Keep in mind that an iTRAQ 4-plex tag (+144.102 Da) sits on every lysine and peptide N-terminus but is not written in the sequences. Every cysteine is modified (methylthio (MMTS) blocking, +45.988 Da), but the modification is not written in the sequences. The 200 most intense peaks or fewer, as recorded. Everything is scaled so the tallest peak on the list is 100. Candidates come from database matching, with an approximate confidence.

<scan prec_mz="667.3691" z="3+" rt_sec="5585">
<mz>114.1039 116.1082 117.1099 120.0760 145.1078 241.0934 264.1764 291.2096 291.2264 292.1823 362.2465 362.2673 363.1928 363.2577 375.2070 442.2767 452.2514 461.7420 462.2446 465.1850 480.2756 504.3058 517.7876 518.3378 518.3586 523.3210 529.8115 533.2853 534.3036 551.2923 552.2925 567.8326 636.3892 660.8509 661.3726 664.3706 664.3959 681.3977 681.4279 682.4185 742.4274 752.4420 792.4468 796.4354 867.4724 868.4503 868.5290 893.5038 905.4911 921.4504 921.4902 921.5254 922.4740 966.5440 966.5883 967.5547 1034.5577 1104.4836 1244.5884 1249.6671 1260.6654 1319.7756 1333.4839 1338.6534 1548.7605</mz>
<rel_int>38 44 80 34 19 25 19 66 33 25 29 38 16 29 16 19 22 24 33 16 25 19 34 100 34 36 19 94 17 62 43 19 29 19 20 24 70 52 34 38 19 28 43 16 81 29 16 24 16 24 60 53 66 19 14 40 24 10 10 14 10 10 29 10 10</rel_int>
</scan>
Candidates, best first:
  FTSAIQEIVDAYGVAK	99%
PTMs: only the fixed ones | Precursor error: -0.8 ppm | Explained intensity: 48% | Backbone bonds with an ion: 12 of 15 | Precursor neutral mass: 1999.085 Da
Annotation: 518.3378 = y4 | 533.2853 = b4-H2O | 867.4724 = y7 | 117.1099 = reporter | 291.2096 = y1 | 551.2923 = b4 | 921.4902 = b7 | 681.3977 = y5 | 116.1082 = reporter | 552.2925 = b4 isotope | 792.4468 = b6 | 114.1039 = reporter | 462.2446 = b3-H2O | 362.2465 = y2 | 752.4420 = y6 | 292.1823 = b1 | 664.3706 = b5 | 1034.5577 = b8 | 661.3726 = precursor-H2O^3 | 145.1078 = tag ion | 966.5440 = y8 | 375.2070 = b2-H2O

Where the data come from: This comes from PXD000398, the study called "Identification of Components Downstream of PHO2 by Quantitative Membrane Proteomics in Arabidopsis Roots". This one is from Arabidopsis thaliana. Recorded for this sample: material: root; fraction: SCX fraction 48. The proteins had been digested by trypsin. Data acquired on TripleTOF 5600.